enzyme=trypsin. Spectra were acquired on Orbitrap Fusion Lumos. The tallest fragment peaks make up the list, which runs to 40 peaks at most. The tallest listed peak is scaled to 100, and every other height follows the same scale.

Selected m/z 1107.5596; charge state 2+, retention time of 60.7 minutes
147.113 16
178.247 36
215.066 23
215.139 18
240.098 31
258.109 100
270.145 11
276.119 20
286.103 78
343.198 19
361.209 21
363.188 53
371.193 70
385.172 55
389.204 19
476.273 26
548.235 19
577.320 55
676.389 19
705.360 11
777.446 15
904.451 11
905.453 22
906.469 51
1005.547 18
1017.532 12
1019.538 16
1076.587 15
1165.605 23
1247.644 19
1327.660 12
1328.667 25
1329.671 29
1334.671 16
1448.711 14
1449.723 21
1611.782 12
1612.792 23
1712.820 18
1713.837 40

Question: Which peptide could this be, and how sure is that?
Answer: TSSIITYNSGNAVETVTISEK
P(correct): 0.99

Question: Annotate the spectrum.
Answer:
y1: 147.113
int. IT: 215.139
b3-H2O: 258.109
b3: 276.119
a4: 361.209
y3: 363.188
b4-H2O: 371.193
b4: 389.204
y4: 476.273
y5: 577.320
y6: 676.389
y7: 777.446
y17-H2O 2+: 904.451
y8: 906.469
y9: 1005.547
y10: 1076.587
y12: 1247.644
y13: 1334.671
y14: 1448.711
y14 isotope: 1449.723
y15: 1611.782
y16: 1712.820

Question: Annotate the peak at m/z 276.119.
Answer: m/z 276.119 is b3: the first 3 residues (TSS), charge 1+.

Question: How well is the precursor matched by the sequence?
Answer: By calculation the m/z is 1107.5604, which means an error of -0.8 ppm.

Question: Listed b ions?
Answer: b3 and b4.